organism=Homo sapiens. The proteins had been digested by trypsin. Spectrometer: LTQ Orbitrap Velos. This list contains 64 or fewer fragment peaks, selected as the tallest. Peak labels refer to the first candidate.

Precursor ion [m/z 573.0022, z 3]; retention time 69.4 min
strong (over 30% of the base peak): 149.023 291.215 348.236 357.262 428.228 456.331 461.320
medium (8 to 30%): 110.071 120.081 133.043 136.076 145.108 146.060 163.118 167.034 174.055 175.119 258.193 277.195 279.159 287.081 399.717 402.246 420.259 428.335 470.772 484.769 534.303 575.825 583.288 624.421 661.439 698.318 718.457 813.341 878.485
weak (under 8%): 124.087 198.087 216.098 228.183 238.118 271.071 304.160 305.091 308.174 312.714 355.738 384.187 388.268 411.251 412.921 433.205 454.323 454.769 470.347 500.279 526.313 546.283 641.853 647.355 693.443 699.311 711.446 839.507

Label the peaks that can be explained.
- C(cam) immonium, 133.04
- cleaved tag, 145.11
- int(SQ-H2O), 198.09
- int(SQ), 216.10
- b1, 258.19
- int(C[Carbamidomethyl]GS-H2O), 287.08
- y1, 291.22
- int(C[Carbamidomethyl]GS), 305.09
- y2, 348.24
- b2, 357.26
- int(PASQ), 384.19
- a3, 428.34
- b3, 456.33
- y3, 461.32
- b5, 624.42
- y5, 661.44
- b6-H2O, 693.44
- b6, 711.45
- y6, 718.46
- b7, 839.51
- y7, 878.49

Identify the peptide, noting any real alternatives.
[iTRAQ4plex]-LVVPASQC[Carbamidomethyl]GSLIGK[iTRAQ4plex]
Confidence: confident

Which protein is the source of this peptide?
Poly(rC)-binding protein 2 (PCBP2, Q15366), residues 102 to 115; it is shared, with other genes numbering 1.

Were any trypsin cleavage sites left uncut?
There are none.